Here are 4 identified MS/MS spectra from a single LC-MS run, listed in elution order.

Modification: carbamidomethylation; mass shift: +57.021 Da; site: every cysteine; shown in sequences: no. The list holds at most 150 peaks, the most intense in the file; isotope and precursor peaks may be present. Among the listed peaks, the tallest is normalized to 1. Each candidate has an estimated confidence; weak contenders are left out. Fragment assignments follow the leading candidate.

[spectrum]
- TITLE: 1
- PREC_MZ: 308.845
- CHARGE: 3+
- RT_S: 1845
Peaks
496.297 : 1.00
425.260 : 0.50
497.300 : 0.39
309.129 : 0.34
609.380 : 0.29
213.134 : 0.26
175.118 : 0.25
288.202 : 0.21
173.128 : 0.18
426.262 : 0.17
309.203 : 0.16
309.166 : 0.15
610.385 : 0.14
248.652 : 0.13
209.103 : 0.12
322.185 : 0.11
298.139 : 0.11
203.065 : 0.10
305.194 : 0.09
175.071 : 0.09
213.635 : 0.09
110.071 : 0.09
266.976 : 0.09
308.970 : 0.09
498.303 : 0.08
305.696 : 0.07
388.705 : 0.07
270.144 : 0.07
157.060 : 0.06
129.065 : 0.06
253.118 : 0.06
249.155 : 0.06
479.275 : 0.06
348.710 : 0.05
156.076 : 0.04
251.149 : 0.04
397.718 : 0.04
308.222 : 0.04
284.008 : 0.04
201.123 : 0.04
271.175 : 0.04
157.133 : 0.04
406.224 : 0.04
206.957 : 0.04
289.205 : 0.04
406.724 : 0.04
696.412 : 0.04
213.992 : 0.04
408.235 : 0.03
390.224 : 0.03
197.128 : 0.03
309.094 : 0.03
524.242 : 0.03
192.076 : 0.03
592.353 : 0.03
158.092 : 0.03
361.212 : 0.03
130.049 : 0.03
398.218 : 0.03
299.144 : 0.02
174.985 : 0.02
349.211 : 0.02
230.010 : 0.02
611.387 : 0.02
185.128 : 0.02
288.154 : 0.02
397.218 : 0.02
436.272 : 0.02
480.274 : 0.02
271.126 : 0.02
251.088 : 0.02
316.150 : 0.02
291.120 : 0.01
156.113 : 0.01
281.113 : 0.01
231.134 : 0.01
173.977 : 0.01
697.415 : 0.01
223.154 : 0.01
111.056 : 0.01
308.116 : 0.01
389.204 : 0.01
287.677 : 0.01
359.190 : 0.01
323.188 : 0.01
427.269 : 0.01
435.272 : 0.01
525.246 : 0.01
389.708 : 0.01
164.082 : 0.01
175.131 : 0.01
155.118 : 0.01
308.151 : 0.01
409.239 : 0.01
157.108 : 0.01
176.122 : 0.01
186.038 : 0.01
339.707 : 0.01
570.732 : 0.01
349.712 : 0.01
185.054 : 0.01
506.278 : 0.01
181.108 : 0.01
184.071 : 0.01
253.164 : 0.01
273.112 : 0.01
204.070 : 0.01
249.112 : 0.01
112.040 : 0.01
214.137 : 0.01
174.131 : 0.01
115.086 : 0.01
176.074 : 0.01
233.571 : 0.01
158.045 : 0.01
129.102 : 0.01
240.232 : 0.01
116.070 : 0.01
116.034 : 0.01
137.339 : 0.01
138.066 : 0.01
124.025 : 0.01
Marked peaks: 175.118 (y1), 288.202 (y2), 425.260 (y3), 213.134 (y3 2+), 496.297 (y4), 248.652 (y4 2+), 609.380 (y5), 305.194 (y5 2+), 696.412 (y6), 348.710 (y6 2+), 406.224 (y7 2+), 316.150 (b3), 157.108 (y1-H2O), 158.092 (y1-NH3), 271.175 (y2-NH3), 408.235 (y3-NH3), 479.275 (y4-NH3), 592.353 (y5-NH3), 339.707 (y6-H2O 2+), 397.218 (y7-H2O 2+), 298.139 (b3-H2O), 201.123 (a2), 288.154 (a3), 157.133 (LA-CO internal), 175.071 (N(deam)S-CO internal), 181.108 (AH-CO internal), 185.054 (N(deam)S-H2O internal), 185.128 (LA internal), 203.065 (N(deam)S internal), 209.103 (AH internal), 223.154 (HL-CO internal), 251.149 (HL internal), 322.185 (LAH internal), 435.272 (LAHL internal), 110.071 (imm H), 176.074 (N(deam)S-CO internal isotope), 176.122 (y1 isotope), 204.070 (N(deam)S internal isotope), 213.635 (y3 2+ isotope), 214.137 (y3 2+ 2nd isotope), 249.155 (y4 2+ isotope), 289.205 (y2 isotope), 299.144 (b3-H2O isotope), 305.696 (y5 2+ isotope), 323.188 (LAH internal isotope), 349.211 (y6 2+ isotope), 349.712 (y6 2+ 2nd isotope), 406.724 (y7 2+ isotope), 409.239 (y3-NH3 isotope), 426.262 (y3 isotope), 427.269 (y3 2nd isotope), 480.274 (y4-NH3 isotope), 497.300 (y4 isotope), 498.303 (y4 2nd isotope), 610.385 (y5 isotope), 611.387 (y5 2nd isotope), 697.415 (y6 isotope)
Likeliest peptide: IN(deam)SLAHLR (confidence 99%)
Calculated mass: 923.5189 Da | Cleavages seen: 7 of 7 | Organism: Homo sapiens | Order taken from the database: none

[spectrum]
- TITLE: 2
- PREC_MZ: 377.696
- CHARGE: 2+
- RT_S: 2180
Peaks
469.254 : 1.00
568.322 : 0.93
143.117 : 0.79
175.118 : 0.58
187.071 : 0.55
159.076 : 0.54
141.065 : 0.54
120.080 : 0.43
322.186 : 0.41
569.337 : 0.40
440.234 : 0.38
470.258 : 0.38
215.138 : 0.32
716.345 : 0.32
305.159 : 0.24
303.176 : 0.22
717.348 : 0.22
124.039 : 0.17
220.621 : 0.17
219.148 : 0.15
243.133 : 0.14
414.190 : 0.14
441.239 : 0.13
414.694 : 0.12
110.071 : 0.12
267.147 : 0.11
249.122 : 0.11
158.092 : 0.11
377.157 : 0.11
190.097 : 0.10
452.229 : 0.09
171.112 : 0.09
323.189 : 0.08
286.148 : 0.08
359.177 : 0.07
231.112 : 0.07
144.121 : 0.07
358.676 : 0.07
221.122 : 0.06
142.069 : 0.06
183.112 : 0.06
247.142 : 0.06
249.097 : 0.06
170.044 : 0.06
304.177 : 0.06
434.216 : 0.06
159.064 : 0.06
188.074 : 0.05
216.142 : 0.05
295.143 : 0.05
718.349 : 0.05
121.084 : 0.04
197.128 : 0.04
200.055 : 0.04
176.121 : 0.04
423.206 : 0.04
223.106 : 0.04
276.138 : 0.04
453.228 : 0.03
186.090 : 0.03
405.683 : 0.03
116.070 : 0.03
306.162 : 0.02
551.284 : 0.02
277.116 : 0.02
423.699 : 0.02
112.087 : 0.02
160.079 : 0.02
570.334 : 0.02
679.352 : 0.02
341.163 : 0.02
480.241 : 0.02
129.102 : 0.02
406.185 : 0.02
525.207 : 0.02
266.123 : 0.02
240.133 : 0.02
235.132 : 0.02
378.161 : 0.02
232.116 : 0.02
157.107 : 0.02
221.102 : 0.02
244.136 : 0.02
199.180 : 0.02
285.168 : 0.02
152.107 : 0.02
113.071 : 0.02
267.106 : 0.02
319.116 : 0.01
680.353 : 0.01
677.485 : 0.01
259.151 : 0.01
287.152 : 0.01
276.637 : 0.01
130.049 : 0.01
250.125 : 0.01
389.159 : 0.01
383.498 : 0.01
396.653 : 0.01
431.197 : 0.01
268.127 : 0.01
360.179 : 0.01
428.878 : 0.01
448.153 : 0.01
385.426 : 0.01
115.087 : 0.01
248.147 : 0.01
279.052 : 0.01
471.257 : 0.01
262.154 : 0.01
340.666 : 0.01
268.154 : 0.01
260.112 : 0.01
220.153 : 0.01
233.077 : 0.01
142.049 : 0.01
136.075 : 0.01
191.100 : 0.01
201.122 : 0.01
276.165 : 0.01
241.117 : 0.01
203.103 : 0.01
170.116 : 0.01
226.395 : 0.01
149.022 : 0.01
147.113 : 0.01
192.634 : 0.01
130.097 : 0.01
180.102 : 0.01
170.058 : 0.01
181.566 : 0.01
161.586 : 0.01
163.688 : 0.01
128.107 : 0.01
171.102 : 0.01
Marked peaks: 175.118 (y1), 322.186 (y2), 469.254 (y3), 568.322 (y4), 187.071 (b2), 157.107 (y1-H2O), 158.092 (y1-NH3), 304.177 (y2-H2O), 305.159 (y2-NH3), 452.229 (y3-NH3), 170.044 (b2-NH3), 268.127 (b3-H2O), 159.076 (a2), 219.148 (VF-CO internal), 247.142 (VF internal), 267.147 (FF-CO internal), 295.143 (FF internal), 112.087 (imm R-NH3), 120.080 (imm F), 121.084 (imm F isotope), 160.079 (a2 isotope), 176.121 (y1 isotope), 188.074 (b2 isotope), 220.153 (VF-CO internal isotope), 248.147 (VF internal isotope), 306.162 (y2-NH3 isotope), 323.189 (y2 isotope), 453.228 (y3-NH3 isotope), 470.258 (y3 isotope), 471.257 (y3 2nd isotope)
Likeliest peptide: GQ(deam)VFFR (confidence 95%)
Calculated mass: 753.3810 Da | Cleavages seen: 4 of 5 | Organism: Homo sapiens | Order taken from the database: G1-Q2

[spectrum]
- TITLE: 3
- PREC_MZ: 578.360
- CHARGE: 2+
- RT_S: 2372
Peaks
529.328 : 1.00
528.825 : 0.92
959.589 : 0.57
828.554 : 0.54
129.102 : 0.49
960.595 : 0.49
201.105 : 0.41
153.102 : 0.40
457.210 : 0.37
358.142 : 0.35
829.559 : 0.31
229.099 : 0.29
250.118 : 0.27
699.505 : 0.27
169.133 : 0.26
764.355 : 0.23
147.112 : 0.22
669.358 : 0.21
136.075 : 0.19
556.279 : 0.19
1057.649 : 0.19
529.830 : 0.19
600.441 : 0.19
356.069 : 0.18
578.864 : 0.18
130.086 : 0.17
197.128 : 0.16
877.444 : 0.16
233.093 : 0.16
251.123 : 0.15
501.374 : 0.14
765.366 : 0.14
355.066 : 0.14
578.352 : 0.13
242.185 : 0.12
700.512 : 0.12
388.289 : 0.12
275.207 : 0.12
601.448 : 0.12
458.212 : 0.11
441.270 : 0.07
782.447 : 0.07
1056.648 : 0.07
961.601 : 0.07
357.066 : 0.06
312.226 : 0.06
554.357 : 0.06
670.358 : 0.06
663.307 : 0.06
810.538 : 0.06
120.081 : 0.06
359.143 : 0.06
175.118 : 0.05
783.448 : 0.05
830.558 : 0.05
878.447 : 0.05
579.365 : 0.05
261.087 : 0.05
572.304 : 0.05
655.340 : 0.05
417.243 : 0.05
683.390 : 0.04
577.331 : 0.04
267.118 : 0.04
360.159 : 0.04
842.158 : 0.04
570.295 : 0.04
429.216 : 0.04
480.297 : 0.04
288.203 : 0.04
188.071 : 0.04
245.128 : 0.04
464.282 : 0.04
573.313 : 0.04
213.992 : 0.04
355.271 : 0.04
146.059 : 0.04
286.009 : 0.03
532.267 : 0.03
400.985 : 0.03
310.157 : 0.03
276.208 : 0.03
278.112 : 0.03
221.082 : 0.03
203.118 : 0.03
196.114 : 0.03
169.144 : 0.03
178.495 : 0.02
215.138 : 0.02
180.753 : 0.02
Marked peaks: 147.112 (y1), 275.207 (y2), 388.289 (y3), 501.374 (y4), 600.441 (y5), 699.505 (y6), 828.554 (y7), 959.589 (y8), 480.297 (y8 2+), 1056.648 (y9), 528.825 (y9 2+), 197.128 (b2), 457.210 (b4), 556.279 (b5), 655.340 (b6), 129.102 (y1-H2O), 130.086 (y1-NH3), 810.538 (y7-H2O), 310.157 (b3-H2O), 169.133 (a2), 429.216 (a4), 201.105 (PM-CO internal), 229.099 (PM internal), 233.093 (ME-CO internal), 242.185 (LK internal), 261.087 (ME internal), 312.226 (VVL internal), 355.271 (LLK internal), 358.142 (PME internal), 360.159 (MEV internal), 441.270 (EVVL internal), 669.358 (PMEVVL internal), 276.208 (y2 isotope), 359.143 (PME internal isotope), 458.212 (b4 isotope), 529.328 (y9 2+ isotope), 529.830 (y9 2+ 2nd isotope), 601.448 (y5 isotope), 670.358 (PMEVVL internal isotope), 700.512 (y6 isotope), 829.559 (y7 isotope), 830.558 (y7 2nd isotope), 960.595 (y8 isotope), 961.601 (y8 2nd isotope)
Likeliest peptide: VPMEVVLLKK (confidence 99%)
Calculated mass: 1154.7097 Da | Cleavages seen: 9 of 9 | Organism: Homo sapiens | Order taken from the database: none

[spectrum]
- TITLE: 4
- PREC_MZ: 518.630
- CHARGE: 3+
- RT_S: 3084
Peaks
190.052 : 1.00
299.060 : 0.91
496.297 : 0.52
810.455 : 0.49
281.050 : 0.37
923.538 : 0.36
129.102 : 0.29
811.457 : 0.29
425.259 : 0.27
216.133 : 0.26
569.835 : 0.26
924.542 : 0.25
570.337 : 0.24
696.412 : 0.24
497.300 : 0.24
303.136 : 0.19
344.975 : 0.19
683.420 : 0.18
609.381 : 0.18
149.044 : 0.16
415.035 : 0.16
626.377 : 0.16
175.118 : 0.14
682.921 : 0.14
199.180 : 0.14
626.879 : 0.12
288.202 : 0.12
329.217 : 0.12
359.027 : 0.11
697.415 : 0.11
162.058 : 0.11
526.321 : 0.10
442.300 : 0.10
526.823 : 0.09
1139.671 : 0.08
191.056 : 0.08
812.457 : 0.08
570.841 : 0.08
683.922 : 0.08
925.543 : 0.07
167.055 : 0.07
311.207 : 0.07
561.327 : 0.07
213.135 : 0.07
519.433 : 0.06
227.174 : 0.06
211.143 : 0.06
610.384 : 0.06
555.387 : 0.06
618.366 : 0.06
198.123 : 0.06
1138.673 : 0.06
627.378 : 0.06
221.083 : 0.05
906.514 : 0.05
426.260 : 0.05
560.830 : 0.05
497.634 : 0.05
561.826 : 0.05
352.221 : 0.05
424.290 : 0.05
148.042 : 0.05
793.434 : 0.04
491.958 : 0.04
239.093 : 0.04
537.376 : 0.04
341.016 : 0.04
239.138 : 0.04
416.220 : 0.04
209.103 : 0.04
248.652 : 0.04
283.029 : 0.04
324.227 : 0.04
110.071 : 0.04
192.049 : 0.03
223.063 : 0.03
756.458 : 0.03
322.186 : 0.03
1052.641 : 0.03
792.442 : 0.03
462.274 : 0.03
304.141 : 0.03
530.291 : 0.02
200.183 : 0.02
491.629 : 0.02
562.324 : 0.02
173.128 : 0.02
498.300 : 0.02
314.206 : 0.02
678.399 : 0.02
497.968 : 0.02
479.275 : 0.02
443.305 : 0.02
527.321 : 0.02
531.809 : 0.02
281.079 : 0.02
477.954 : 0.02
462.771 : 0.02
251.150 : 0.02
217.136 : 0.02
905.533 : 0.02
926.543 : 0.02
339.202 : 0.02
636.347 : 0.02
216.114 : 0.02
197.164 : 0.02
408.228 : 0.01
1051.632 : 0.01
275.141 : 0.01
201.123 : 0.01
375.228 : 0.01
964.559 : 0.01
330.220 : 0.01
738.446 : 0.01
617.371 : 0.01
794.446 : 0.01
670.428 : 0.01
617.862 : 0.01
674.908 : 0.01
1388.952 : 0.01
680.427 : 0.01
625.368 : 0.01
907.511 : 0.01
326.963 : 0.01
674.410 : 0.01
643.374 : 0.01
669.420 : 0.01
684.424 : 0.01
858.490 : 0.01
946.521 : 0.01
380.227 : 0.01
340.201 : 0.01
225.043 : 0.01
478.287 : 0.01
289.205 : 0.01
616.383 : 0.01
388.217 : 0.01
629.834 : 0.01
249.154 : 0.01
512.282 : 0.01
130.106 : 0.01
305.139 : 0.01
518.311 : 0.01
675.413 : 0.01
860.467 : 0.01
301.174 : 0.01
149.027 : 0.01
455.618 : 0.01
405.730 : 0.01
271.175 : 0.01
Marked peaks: 175.118 (y1), 288.202 (y2), 425.259 (y3), 213.135 (y3 2+), 496.297 (y4), 248.652 (y4 2+), 609.381 (y5), 696.412 (y6), 810.455 (y7), 405.730 (y7 2+), 923.538 (y8), 462.274 (y8 2+), 1051.632 (y9), 526.321 (y9 2+), 1138.673 (y10), 569.835 (y10 2+), 380.227 (y10 3+), 626.377 (y11 2+), 682.921 (y12 2+), 455.618 (y12 3+), 190.052 (b1), 303.136 (b2), 416.220 (b3), 271.175 (y2-NH3), 478.287 (y4-H2O), 479.275 (y4-NH3), 678.399 (y6-H2O), 792.442 (y7-H2O), 793.434 (y7-NH3), 905.533 (y8-H2O), 906.514 (y8-NH3), 560.830 (y10-H2O 2+), 561.327 (y10-NH3 2+), 617.371 (y11-H2O 2+), 617.862 (y11-NH3 2+), 674.410 (y12-NH3 2+), 239.138 (b2-CH4SO), 352.221 (b3-CH4SO), 680.427 (b6-CH4SO), 162.058 (a1), 275.141 (a2), 497.300 (precursor-CH4SO 3+), 173.128 (LS-CO internal), 198.123 (SK-H2O internal), 199.180 (LL-CO internal), 201.123 (LS internal), 209.103 (AH internal), 216.133 (SK internal), 227.174 (LL internal), 251.150 (HL internal), 311.207 (LSK-H2O internal), 314.206 (LLS internal), 322.186 (LAH internal), 329.217 (LSK internal), 442.300 (LLSK internal), 110.071 (imm H), 191.056 (b1 isotope), 200.183 (LL-CO internal isotope), 217.136 (SK internal isotope), 249.154 (y4 2+ isotope), 289.205 (y2 isotope), 304.141 (b2 isotope), 330.220 (LSK internal isotope), 426.260 (y3 isotope), 443.305 (LLSK internal isotope), 462.771 (y8 2+ isotope), 497.634 (precursor-CH4SO 3+ isotope), 497.968 (precursor-CH4SO 3+ 2nd isotope), 498.300 (precursor-CH4SO 3+ 3rd isotope), 526.823 (y9 2+ isotope), 527.321 (y9 2+ 2nd isotope), 561.826 (y10-NH3 2+ isotope), 562.324 (y10-NH3 2+ 2nd isotope), 570.337 (y10 2+ isotope), 570.841 (y10 2+ 2nd isotope), 610.384 (y5 isotope), 626.879 (y11 2+ isotope), 627.378 (y11 2+ 2nd isotope), 674.908 (y12-NH3 2+ isotope), 675.413 (y12-NH3 2+ 2nd isotope), 683.420 (y12 2+ isotope), 683.922 (y12 2+ 2nd isotope), 684.424 (y12 2+ 3rd isotope), 697.415 (y6 isotope), 811.457 (y7 isotope), 812.457 (y7 2nd isotope), 907.511 (y8-NH3 isotope), 924.542 (y8 isotope), 925.543 (y8 2nd isotope), 926.543 (y8 3rd isotope)
Likeliest peptide: (ac)-M(ox)LLSKINSLAHLR (confidence 99%)
Calculated mass: 1552.8759 Da | Cleavages seen: 12 of 12 | Organism: Homo sapiens | Order taken from the database: none

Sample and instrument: The origin of the sample is Homo sapiens. Proteins were cut into peptides with trypsin. Fragmentation mode: HCD.